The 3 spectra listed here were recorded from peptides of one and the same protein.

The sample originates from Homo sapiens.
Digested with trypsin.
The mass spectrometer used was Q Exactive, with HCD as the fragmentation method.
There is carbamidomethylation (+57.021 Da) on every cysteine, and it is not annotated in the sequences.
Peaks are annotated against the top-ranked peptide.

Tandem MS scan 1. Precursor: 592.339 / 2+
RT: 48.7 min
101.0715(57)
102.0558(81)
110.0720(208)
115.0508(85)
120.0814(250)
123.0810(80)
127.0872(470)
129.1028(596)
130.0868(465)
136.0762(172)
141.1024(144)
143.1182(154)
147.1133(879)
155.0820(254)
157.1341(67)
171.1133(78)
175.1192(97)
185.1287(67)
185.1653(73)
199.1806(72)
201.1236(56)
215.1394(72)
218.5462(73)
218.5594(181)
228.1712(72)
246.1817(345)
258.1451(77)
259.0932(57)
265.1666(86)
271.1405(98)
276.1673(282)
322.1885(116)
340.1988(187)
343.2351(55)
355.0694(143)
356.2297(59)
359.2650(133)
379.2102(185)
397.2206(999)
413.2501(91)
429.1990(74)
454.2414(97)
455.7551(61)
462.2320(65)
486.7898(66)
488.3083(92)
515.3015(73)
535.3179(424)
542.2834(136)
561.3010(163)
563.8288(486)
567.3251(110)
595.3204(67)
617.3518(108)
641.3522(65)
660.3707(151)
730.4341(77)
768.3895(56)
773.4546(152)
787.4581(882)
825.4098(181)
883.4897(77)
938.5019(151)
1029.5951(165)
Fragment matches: 147.1133 y1 +K | 246.1817 y2 +V | 359.2650 y3 +L | 488.3083 y4 +E | 617.3518 y5 +E | 730.4341 y6 +L | 787.4581 y7 +G | 1029.5951 y8 +K[+114.0429] | 515.3015 y8++ | 563.8288 y9++ +P | 155.0820 b2 +GP | 397.2206 b3 +K[+114.0429] | 454.2414 b4 +G | 567.3251 b5 +L | 825.4098 b7 +EE | 938.5019 b8 +L | 129.1028 y1-H2O | 130.0868 y1-NH3 | 228.1712 y2-H2O | 379.2102 b3-H2O | 127.0872 a2 | 143.1182 internal GL-CO | 171.1133 internal GL | 259.0932 internal EE | 340.1988 internal PK[+114.0429] | 413.2501 internal K[+114.0429]GL | 429.1990 internal GLEE | 768.3895 internal PK[+114.0429]GLEE | 102.0558 immonium E
Best hit: GPK[+114.0429]GLEELVK [0.99]

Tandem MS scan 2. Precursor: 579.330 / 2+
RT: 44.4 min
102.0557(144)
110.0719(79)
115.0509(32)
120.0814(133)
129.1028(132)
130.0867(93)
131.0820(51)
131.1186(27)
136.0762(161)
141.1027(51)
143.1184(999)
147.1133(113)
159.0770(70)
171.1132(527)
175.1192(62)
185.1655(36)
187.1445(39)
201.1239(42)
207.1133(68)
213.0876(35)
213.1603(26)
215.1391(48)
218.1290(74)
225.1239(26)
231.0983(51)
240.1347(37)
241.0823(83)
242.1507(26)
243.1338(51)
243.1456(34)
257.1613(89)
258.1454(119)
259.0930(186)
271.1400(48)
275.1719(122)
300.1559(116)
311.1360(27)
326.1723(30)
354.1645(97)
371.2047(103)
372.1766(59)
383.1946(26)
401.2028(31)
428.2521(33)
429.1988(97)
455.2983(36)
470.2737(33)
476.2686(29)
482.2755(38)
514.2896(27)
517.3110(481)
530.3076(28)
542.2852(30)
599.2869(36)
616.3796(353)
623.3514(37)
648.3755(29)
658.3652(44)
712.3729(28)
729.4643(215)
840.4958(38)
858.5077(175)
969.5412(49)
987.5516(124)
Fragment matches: 147.1133 y1 +K | 275.1719 y2 +Q | 517.3110 y3 +K[+114.0429] | 616.3796 y4 +V | 729.4643 y5 +L | 858.5077 y6 +E | 987.5516 y7 +E | 171.1132 b2 +GL | 300.1559 b3 +E | 429.1988 b4 +E | 542.2852 b5 +L | 129.1028 y1-H2O | 130.0867 y1-NH3 | 257.1613 y2-H2O | 258.1454 y2-NH3 | 840.4958 y6-H2O | 969.5412 y7-H2O | 143.1184 a2 | 401.2028 a4 | 514.2896 a5 | 185.1655 internal LV-CO | 213.1603 internal LV | 215.1391 internal LE-CO | 225.1239 internal LE-H2O | 231.0983 internal EE-CO | 241.0823 internal EE-H2O | 243.1338 internal LE | 259.0930 internal EE | 354.1645 internal LEE-H2O | 371.2047 internal K[+114.0429]Q | 372.1766 internal LEE | 455.2983 internal LVK[+114.0429] | 470.2737 internal VK[+114.0429]Q | 102.0557 immonium E
Best hit: GLEELVK[+114.0429]QK [0.99]

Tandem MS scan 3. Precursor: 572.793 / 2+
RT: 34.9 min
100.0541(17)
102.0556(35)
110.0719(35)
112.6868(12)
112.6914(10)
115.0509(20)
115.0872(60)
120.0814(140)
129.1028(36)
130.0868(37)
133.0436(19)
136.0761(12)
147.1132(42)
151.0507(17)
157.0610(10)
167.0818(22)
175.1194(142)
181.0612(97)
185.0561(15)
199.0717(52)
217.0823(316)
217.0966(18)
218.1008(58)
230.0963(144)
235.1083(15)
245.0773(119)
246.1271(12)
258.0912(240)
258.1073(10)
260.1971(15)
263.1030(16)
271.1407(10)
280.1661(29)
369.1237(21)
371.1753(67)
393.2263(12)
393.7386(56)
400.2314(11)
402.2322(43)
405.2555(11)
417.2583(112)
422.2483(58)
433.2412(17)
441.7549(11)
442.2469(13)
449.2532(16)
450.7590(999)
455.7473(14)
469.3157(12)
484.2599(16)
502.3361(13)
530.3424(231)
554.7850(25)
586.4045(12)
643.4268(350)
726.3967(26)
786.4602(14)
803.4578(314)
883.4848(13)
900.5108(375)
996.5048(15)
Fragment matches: 175.1194 y1 +R | 417.2583 y2 +K[+114.0429] | 530.3424 y3 +L | 643.4268 y4 +L | 803.4578 y5 +C | 402.2322 y5++ | 900.5108 y6 +P | 450.7590 y6++ | 245.0773 b2 +DE | 400.2314 y2-NH3 | 883.4848 y6-NH3 | 442.2469 y6-NH3++ | 217.0823 a2 | 230.0963 internal PC-CO | 258.0912 internal PC | 371.1753 internal PCL | 469.3157 internal LLK[+114.0429] | 484.2599 internal PCLL | 726.3967 internal PCLLK[+114.0429] | 102.0556 immonium E | 133.0436 immonium C(cam)
Best hit: DEPCLLK[+114.0429]R [0.99]

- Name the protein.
  Filamin-B (FLNB, O75369).